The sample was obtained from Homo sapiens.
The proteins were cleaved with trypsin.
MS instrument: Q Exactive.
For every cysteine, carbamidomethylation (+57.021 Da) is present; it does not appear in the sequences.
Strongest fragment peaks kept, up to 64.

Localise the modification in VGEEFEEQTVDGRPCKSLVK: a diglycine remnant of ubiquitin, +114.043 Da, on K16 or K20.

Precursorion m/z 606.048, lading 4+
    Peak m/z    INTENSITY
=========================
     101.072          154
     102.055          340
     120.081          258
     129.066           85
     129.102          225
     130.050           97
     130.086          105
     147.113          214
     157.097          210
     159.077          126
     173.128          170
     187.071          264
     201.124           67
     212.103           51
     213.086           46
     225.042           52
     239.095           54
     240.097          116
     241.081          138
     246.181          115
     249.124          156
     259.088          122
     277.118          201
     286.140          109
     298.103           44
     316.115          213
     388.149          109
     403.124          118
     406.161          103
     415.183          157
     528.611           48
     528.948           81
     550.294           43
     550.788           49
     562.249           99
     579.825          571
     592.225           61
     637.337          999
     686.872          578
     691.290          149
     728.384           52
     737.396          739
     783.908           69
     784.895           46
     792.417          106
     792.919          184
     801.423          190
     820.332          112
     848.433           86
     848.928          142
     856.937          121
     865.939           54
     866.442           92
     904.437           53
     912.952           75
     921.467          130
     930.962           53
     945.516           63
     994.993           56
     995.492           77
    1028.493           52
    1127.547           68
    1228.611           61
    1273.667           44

The site of modification is K16; the peptide is VGEEFEEQTVDGRPCK(+114.04)SLVK. The fragment evidence, y1 at 147.113 and y2 at 246.181, agrees with K16 but not with K20.

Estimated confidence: 99%
Ions assigned: {"147.113": "y1 +K", "246.181": "y2 +V", "945.516": "y7", "579.825": "y9^2+ +GR", "1273.667": "y10 +D", "637.337": "y10^2+", "686.872": "y11^2+ +V", "737.396": "y12^2+ +T", "801.423": "y13^2+ +Q", "865.939": "y14^2+ +E", "157.097": "b2 +VG", "286.140": "b3 +E", "415.183": "b4 +E", "562.249": "b5 +F", "691.290": "b6 +E", "820.332": "b7 +E", "130.086": "y1-NH3", "728.384": "y12-H2O^2+", "792.417": "y13-H2O^2+", "792.919": "y13-NH3^2+", "856.937": "y14-H2O^2+", "921.467": "y15-H2O^2+", "994.993": "y16-H2O^2+", "995.492": "y16-NH3^2+", "129.102": "a2", "159.077": "internal GE-CO", "173.128": "internal TV-CO", "187.071": "internal GE", "201.124": "internal TV", "249.124": "internal EF-CO", "277.118": "internal EF", "298.103": "internal GEE-H2O", "316.115": "internal GEE", "388.149": "internal EEF-H2O", "406.161": "internal EEF", "101.072": "Q immonium", "102.055": "E immonium", "120.081": "F immonium", "866.442": "y14^2+ M+1"}